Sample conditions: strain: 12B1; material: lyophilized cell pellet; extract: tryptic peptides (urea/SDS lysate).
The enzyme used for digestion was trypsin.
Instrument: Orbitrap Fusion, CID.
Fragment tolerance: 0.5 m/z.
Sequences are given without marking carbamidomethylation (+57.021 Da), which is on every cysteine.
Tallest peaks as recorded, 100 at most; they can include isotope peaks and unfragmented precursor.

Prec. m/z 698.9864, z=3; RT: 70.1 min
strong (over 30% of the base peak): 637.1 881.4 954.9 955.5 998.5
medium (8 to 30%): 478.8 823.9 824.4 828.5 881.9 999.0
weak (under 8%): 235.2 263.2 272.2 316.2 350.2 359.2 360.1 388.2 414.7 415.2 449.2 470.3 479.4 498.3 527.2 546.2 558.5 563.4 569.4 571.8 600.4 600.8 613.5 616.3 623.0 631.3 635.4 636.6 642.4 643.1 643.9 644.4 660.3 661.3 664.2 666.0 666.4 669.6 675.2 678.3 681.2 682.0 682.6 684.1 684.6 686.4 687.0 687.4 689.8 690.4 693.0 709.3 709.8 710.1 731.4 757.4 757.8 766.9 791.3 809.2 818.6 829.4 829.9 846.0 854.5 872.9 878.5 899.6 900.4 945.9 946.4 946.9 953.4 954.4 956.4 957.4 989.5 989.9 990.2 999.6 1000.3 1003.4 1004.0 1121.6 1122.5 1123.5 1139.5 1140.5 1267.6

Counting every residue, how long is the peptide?
19 residues long.

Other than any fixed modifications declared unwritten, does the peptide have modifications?
No, nothing to report.

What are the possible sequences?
{"VSFDNDMSGWKPSQQPGSK": "99%"}

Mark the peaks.
- b3-H2O, 316.2
- y4, 388.2
- y8^2, 414.7
- b4, 449.2
- y9^2, 478.8
- y11^2, 600.4
- y17^3, 637.1
- y12^2, 643.9
- y6, 644.4
- b6, 678.3
- y13^2, 709.3
- y14^2, 766.9
- y15^2, 823.9
- y8, 828.5
- y8+i, 829.4
- y16^2, 881.4
- y17^2, 954.9
- y18^2, 998.5
- b10, 1139.5
- b10+i, 1140.5

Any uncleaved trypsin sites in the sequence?
Missed cleavages: none.